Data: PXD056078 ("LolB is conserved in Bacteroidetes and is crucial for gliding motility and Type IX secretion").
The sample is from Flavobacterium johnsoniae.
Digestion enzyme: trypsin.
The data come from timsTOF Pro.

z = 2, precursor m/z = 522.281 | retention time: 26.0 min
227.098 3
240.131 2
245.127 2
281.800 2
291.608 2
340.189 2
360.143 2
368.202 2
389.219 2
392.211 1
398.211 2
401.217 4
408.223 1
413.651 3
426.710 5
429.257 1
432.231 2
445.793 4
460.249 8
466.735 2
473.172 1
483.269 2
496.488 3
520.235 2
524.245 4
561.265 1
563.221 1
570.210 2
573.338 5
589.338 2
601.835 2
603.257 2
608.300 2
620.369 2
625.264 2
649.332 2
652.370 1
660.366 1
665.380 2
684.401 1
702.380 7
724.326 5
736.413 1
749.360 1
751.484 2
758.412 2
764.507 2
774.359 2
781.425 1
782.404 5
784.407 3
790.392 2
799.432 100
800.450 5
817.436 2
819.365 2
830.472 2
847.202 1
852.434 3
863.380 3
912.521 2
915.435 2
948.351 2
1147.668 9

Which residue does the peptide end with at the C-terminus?
The residue is lysine (K).

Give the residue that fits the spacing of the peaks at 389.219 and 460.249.
Difference 71.030, in line with alanine (A) (residue mass 71.037).

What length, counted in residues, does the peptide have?
Length: 9 residues.

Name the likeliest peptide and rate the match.
MLPEIAQNK
Conf.: almost certain, 99%

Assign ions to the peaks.
389.219 = y3; 460.249 = y4; 573.338 = y5; 702.380 = y6; 799.432 = y7; 912.521 = y8; 245.127 = b2; 781.425 = y7-H2O; 782.404 = y7-NH3; 340.189 = LPE internal